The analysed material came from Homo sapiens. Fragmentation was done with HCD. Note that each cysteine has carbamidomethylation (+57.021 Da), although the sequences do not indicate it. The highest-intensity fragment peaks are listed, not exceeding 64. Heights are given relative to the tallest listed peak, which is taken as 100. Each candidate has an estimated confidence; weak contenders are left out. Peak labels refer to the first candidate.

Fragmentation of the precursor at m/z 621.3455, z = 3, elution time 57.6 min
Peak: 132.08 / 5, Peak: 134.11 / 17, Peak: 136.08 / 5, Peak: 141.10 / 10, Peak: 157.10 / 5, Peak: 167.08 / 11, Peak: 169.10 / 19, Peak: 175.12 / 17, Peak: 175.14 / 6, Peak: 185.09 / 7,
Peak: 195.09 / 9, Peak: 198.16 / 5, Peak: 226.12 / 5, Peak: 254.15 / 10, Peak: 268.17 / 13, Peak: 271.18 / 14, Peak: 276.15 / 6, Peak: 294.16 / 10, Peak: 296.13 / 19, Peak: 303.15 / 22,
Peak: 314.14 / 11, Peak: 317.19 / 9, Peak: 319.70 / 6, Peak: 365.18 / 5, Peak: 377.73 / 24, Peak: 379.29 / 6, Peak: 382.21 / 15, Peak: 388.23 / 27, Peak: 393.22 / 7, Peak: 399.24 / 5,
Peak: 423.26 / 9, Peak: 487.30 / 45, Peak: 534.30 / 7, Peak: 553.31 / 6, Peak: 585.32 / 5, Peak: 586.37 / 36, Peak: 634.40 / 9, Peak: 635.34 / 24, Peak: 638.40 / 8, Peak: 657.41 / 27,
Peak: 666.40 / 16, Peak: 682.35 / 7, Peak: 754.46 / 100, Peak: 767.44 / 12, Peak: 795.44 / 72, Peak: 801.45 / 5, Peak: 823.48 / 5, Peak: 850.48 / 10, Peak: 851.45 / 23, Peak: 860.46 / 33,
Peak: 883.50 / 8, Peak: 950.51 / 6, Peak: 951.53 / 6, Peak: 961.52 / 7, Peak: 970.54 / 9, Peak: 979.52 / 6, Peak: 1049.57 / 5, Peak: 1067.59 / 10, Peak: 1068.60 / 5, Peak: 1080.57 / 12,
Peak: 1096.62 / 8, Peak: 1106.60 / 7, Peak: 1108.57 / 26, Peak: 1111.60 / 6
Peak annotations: 175.12 [y1], 317.19 [y3], 388.23 [y4], 487.30 [y5], 586.37 [y6], 657.41 [y7], 754.46 [y8], 377.73 [y8^2+], 883.50 [y9], 970.54 [y10], 1067.59 [y11], 534.30 [y11^2+], 399.24 [b3], 553.31 [b5], 666.40 [b6], 795.44 [b7], 979.52 [b9], 1108.57 [b10], 1049.57 [y11-H2O], 382.21 [b3-NH3], 961.52 [b9-H2O], 638.40 [a6], 767.44 [a7], 951.53 [a9], 1080.57 [a10], 141.10 [int PA-CO], 157.10 [int PS-CO], 167.08 [int PS-H2O], 169.10 [int PA], 185.09 [int PS], 268.17 [int GPL], 296.13 [int EPS-H2O], 314.14 [int EPS]
Call: LERGPLEPSEPAVVAAAR, probability 0.99
Mods: none
Monoisotopic mass: 1861.0058 Da
Bonds covered: 13 of 17
Species: Homo sapiens
Order not shown by the fragments: L1-R3, G4-P5